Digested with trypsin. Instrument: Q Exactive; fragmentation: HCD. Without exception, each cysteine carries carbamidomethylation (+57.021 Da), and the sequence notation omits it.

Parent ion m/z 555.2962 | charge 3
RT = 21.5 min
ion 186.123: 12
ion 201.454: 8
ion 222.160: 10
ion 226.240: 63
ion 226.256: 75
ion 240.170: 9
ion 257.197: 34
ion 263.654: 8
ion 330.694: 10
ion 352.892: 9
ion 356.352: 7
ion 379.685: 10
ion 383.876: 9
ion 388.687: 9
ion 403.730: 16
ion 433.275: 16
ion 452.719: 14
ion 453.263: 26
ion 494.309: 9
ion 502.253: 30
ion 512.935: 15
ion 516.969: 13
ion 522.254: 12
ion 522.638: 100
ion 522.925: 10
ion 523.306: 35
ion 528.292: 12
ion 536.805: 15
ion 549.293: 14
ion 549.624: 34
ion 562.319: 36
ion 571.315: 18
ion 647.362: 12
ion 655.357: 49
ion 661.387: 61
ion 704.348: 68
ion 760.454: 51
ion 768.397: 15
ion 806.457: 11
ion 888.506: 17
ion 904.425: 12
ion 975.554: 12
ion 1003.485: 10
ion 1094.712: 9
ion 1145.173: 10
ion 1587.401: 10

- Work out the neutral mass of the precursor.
  1662.867 Da [(m/z − 1.00728) × 3].

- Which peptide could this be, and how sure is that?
  KKPAS(ph)PSQVVETGKK
Confidence: very strong
Next best: none close

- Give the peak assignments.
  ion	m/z
y4	433.28
y5	562.32
y6	661.39
y7	760.45
y8	888.51
y9	975.55
y10^2	536.81
y13^2	704.35
y14^2	768.40
b2	257.20
b7^2	388.69
b8	904.43
b8^2	452.72
b9	1003.49
b9^2	502.25
y10-NH3^2	528.29
y11-H3PO4^2	571.32
y13-H3PO4^2	655.36
b2-NH3	240.17
b5-H3PO4	494.31
b7-H2O^2	379.69
b8-H3PO4	806.46
b8-H3PO4^2	403.73
b9-H3PO4^2	453.26
parent-H3PO4^3	522.64
parent-H2O^3	549.29
parent-NH3^3	549.62
int GK	186.12

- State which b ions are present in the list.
  b2, b7, b8 and b9.

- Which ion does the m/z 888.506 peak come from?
  The peak at m/z 888.506 is assigned to y8, which represents the last 8 residues (QVVETGKK), charge 1+.